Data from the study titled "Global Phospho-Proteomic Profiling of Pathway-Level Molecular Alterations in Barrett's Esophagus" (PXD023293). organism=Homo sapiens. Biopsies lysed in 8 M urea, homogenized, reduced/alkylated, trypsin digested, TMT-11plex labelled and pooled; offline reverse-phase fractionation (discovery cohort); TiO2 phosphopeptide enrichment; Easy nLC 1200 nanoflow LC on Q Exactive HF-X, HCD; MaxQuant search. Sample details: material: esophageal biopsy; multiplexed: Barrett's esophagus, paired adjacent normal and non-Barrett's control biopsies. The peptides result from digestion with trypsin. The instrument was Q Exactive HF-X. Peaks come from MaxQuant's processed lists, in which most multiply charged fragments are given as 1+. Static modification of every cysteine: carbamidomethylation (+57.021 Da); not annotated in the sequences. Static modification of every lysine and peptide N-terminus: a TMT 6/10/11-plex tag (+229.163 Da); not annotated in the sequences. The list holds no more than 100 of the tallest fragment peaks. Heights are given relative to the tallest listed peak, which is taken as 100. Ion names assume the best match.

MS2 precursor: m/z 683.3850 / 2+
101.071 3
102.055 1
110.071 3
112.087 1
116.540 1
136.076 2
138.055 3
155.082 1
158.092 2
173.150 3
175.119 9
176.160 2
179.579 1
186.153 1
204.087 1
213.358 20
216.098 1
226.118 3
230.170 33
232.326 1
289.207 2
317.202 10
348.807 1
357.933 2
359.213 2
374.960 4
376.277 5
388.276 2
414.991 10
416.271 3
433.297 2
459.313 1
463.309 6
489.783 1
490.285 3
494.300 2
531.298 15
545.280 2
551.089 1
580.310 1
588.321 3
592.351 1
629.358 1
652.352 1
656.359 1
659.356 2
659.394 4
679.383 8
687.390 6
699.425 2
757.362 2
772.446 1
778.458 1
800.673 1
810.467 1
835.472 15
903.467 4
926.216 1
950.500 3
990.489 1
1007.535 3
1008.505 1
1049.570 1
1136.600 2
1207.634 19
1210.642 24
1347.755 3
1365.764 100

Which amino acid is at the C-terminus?
K, lysine.

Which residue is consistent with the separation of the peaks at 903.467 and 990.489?
The interval measures 87.022 and matches serine (S), residue mass 87.032.

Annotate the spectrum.
- imm E, 102.055
- whole tag, 230.170
- a1, 289.207
- b1, 317.202
- y1, 376.277
- a2, 388.276
- b2, 416.271
- y2, 463.309
- b3, 531.298
- b4, 588.321
- y3, 592.351
- a5, 659.394
- y4, 679.383
- b5, 687.390
- y5, 778.458
- y6, 835.472
- b7, 903.467
- y7, 950.500
- b8, 990.489
- y8, 1049.570
- prec, 1365.764

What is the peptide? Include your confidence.
SVDGVSESK
Assignment confidence: 99%

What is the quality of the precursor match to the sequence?
Calc. m/z 683.3849, error +0.1 ppm.

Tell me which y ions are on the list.
y1, y2, y3, y4, y5, y6, y7 and y8.

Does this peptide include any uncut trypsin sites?
The peptide contains none.

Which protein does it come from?
Mucosa-associated lymphoid tissue lymphoma translocation protein 1 (MALT1, Q9UDY8), residues 218 to 226.